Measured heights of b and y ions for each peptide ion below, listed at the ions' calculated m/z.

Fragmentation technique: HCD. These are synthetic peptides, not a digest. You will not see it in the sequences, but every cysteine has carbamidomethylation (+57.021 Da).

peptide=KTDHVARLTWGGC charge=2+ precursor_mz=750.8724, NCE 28
179.048|71 y1
230.150|9 b2
236.070|38 y2
293.091|39 y3
345.177|64 b3
404.725|1 b7²⁺
461.267|2 b8²⁺
479.171|48 y4
482.236|38 b4
511.791|14 b9²⁺
578.788|38 y10²⁺
580.218|15 y5
581.304|49 b5
604.830|66 b10²⁺
633.341|41 b11²⁺
636.301|30 y11²⁺
652.341|11 b6
661.852|52 b12²⁺
686.825|42 y12²⁺
693.302|7 y6
808.442|14 b7
849.404|23 y7
920.441|100 y8
1019.509|57 y9
1022.574|23 b9
1156.568|65 y10
1208.653|11 b10
1265.675|6 b11
1271.595|26 y11
1322.696|10 b12
1372.643|22 y12

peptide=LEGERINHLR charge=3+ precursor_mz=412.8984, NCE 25
175.119|3 y1
213.135|1 y3²⁺
243.134|8 b2
288.203|1 y2
300.155|1 b3
404.749|1 y6²⁺
425.262|1 y3
469.270|1 y7²⁺
475.246|1 b8²⁺
497.781|100 y8²⁺
531.788|1 b9²⁺
539.305|1 y4
562.302|74 y9²⁺
585.299|1 b5
652.389|1 y5
949.485|1 b8

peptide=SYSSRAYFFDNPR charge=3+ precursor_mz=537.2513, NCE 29
175.119|4 y1
251.103|9 b2
272.172|3 y2
324.659|3 y5²⁺
326.656|1 b6²⁺
338.135|1 b3
386.215|9 y3
398.193|1 y6²⁺
501.242|14 y4
593.294|2 y9²⁺
636.810|7 y10²⁺
648.310|13 y5
652.305|3 b6
680.326|100 y11²⁺
761.857|5 y12²⁺
795.378|6 y6
815.368|4 b7
962.437|3 b8

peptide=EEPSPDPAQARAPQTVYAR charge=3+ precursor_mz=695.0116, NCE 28
175.119|1 y1
259.092|12 b2
417.727|1 y7²⁺
443.177|1 b4
531.296|1 y9²⁺
566.815|5 y10²⁺
630.844|5 y11²⁺
666.363|3 y12²⁺
714.889|100 y13²⁺
772.402|9 y14²⁺
820.929|87 y15²⁺
834.447|2 y7
864.445|20 y16²⁺
905.484|1 y8
912.971|64 y17²⁺

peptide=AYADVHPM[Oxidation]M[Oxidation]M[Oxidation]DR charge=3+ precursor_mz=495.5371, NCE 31
175.119|17 y1
235.108|44 b2
290.146|1 y2
306.145|2 b3
414.656|24 y6²⁺
483.186|31 y7²⁺
520.240|3 b5
532.720|38 y8²⁺
584.217|2 y4
590.233|22 y9²⁺
625.752|100 y10²⁺
707.283|16 y11²⁺
731.252|1 y5
828.305|69 y6
965.364|3 y7

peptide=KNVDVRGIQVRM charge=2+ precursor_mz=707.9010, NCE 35
150.058|3 y1
243.145|4 b2
306.159|3 y2
342.214|4 b3
405.228|1 y3
430.250|2 y7²⁺
457.241|8 b4
479.784|100 y8²⁺
505.791|4 b9²⁺
533.286|4 y4
537.298|4 y9²⁺
555.325|4 b10²⁺
556.309|2 b5
586.832|2 y10²⁺
633.375|11 b11²⁺
643.854|4 y11²⁺
646.370|1 y5
703.392|14 y6
712.410|3 b6
882.516|2 b8
958.561|3 y8
1010.574|3 b9
1109.643|2 b10

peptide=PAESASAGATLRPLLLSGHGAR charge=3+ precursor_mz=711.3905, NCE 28
169.097|95 b2
175.119|17 y1
298.140|90 b3
385.172|22 b4
456.209|26 b5
556.788|12 b12²⁺
614.278|11 b7
697.374|16 y7
731.436|9 y14²⁺
759.947|60 y15²⁺
795.465|41 y16²⁺
838.981|100 y17²⁺
874.500|48 y18²⁺
918.016|73 y19²⁺
982.537|100 y20²⁺
1018.056|68 y21²⁺

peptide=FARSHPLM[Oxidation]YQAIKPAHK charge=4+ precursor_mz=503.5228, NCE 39
147.113|49 y1
219.113|10 b2
284.172|21 y2
300.156|10 b5²⁺
348.682|20 b6²⁺
355.209|9 y3
375.214|12 b3
405.224|26 b7²⁺
452.262|47 y4
462.246|13 b4
478.742|51 b8²⁺
560.274|16 b9²⁺
580.357|17 y5
599.305|100 b5
624.303|19 b10²⁺
764.478|8 y7
809.442|11 b7
1119.540|6 b9

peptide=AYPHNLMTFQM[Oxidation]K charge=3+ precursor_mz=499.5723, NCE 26
147.113|9 y1
235.108|71 b2
294.148|3 y2
335.665|4 y5²⁺
569.275|9 y4
583.278|17 y9²⁺
631.805|100 y10²⁺
670.323|26 y5
696.346|9 b6
713.336|4 y11²⁺
801.363|8 y6
827.387|2 b7
914.447|4 y7
928.435|3 b8
1028.490|14 y8

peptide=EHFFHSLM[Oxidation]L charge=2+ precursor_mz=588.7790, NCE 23
132.102|2 y1
267.109|37 b2
279.137|43 y2
392.221|5 y3
393.172|2 b6²⁺
414.177|11 b3
449.714|8 b7²⁺
479.253|5 y4
523.232|100 b8²⁺
524.258|14 y8²⁺
561.246|4 b4
616.312|9 y5
698.305|11 b5
763.381|13 y6
785.337|7 b6
898.421|20 b7
910.449|47 y7
1045.456|2 b8

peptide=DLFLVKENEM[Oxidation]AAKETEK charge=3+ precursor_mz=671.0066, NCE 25
147.113|18 y1
229.118|58 b2
376.187|61 b3
388.711|3 y7²⁺
462.229|12 y8²⁺
489.271|26 b4
506.246|6 y4
526.750|2 y9²⁺
583.772|5 y10²⁺
588.339|12 b5
618.302|3 b10²⁺
634.341|8 y5
648.293|15 y11²⁺
705.378|10 y6
712.340|64 y12²⁺
761.875|92 y13²⁺
776.415|13 y7
817.908|4 b14²⁺
818.417|96 y14²⁺
845.477|2 b7
891.951|100 y15²⁺
923.450|4 y8
932.953|8 b16²⁺
959.520|3 b8
1088.562|7 b9
1166.536|2 y10
1377.672|2 b12

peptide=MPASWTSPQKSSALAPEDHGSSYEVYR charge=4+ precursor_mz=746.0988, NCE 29
175.119|22 y1
229.101|11 b2
300.138|26 b3
387.170|7 b4
549.254|31 y9²⁺
565.265|5 y15³⁺
566.293|7 y4
601.287|6 b11²⁺
606.768|19 y10²⁺
665.985|9 y18³⁺
680.322|9 b13²⁺
719.815|100 y12²⁺
736.864|23 b14²⁺
741.022|29 y20³⁺
755.334|43 y13²⁺
770.033|6 y21³⁺
803.715|19 y22³⁺
811.876|20 y14²⁺
816.389|8 y6
847.394|19 y15²⁺
865.742|10 y23³⁺
890.910|19 y16²⁺
894.753|30 y24³⁺
903.421|22 y7
918.432|35 y25³⁺
934.427|31 y17²⁺
950.782|41 y26³⁺
960.442|46 y8
998.474|15 y18²⁺
1097.501|9 y9
1212.528|9 y10
1438.623|14 y12

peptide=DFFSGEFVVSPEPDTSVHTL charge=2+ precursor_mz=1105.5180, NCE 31
263.103|20 b2
370.208|27 y3
410.171|17 b3
469.277|5 y4
497.203|8 b4
554.225|5 b5
556.309|5 y5
657.357|13 y6
683.267|32 b6
830.336|33 b7
869.436|56 y8
929.404|29 b8
998.479|6 y9
1028.472|11 b9
1095.532|79 y10
1115.504|3 b10
1182.564|100 y11
1281.632|45 y12
1380.701|16 y13
1527.769|7 y14

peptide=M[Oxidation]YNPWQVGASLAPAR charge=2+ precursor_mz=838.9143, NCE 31
175.119|9 y1
311.106|68 b2
343.203|30 y7²⁺
343.209|30 y3
414.246|15 y4
425.149|44 b3
522.202|2 b4
527.330|4 y5
614.362|13 y6
626.844|10 y12²⁺
683.865|3 y13²⁺
685.399|7 y7
708.281|3 b5
742.421|83 y8
836.340|3 b6
841.489|51 y9
935.408|6 b7
969.548|40 y10
1155.627|11 y11
1252.680|100 y12
1366.723|17 y13
1529.786|3 y14